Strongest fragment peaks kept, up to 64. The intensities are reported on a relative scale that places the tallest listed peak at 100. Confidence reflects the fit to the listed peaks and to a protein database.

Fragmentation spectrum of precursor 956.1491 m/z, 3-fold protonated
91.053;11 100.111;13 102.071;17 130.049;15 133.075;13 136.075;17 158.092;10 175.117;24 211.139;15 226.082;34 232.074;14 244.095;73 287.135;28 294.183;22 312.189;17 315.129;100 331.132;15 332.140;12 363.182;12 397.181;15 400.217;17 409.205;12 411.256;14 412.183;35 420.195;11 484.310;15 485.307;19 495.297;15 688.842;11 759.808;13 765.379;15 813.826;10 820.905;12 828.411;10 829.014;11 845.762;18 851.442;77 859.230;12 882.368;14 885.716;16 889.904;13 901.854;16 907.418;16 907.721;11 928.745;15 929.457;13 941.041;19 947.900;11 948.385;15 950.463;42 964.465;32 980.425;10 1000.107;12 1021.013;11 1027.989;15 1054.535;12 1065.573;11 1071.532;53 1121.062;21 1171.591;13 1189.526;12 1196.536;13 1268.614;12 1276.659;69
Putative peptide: (ac)-SNAPLTVTLNDERPHDLSVAPSFSTR
Probability correct: 0.90
Could also be: none
Modified residues: acetylation on the N-terminus
Molecular formula: C123H196N36O43
Monoisotopic mass: 2865.4257 Da
Intensity explained: 53%
Backbone bonds with an ion: 11 of 25
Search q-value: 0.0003
Protein's organism: Haloferax mediterranei
Precursor neutral mass: 2865.425 Da
Order taken from the database: N10-V19, A20-T25
Peak annotations:
91.053;11[none] 100.111;13[none] 102.071;17[none] 130.049;15[b1] 133.075;13[none] 136.075;17[none] 158.092;10[y1-NH3] 175.117;24[y1] 211.139;15[none] 226.082;34[b2-H2O] 232.074;14[none] 244.095;73[b2] 287.135;28[a3] 294.183;22[internal-PLT-H2O] 312.189;17[internal-PLT] 315.129;100[b3] 331.132;15[none] 332.140;12[none] 363.182;12[none] 397.181;15[none] 400.217;17[none] 409.205;12[none] 411.256;14[none] 412.183;35[b4] 420.195;11[none] 484.310;15[none] 485.307;19[none] 495.297;15[none] 688.842;11[none] 759.808;13[none] 765.379;15[y7] 813.826;10[none] 820.905;12[none] 828.411;10[none] 829.014;11[none] 845.762;18[none] 851.442;77[y23+++] 859.230;12[none] 882.368;14[none] 885.716;16[none] 889.904;13[none] 901.854;16[none] 907.418;16[none] 907.721;11[none] 928.745;15[none] 929.457;13[none] 941.041;19[none] 947.900;11[none] 948.385;15[none] 950.463;42[precursor-NH3+++] 964.465;32[y17++] 980.425;10[none] 1000.107;12[none] 1021.013;11[y18++] 1027.989;15[none] 1054.535;12[none] 1065.573;11[none] 1071.532;53[y19++] 1121.062;21[y20++] 1171.591;13[y21++] 1189.526;12[none] 1196.536;13[none] 1268.614;12[none] 1276.659;69[y23++]

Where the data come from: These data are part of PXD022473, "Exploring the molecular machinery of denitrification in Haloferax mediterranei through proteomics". Biological source: Haloferax mediterranei ATCC 33500. Recorded for this sample: strain: R-4 (ATCC 33500); material: membrane fraction (detergent micelles); genotype: wild type; treatment: anaerobic with 50 mM nitrate (denitrifying); time: 6 days anaerobic incubation; medium: 20% salt water with 0.5% yeast extract; extract: Triton X-100 solubilised membrane proteins; method: reversed-phase peptide LC, positive ESI QTOF, Auto MS/MS. Protein cleavage by trypsin. These are CID spectra.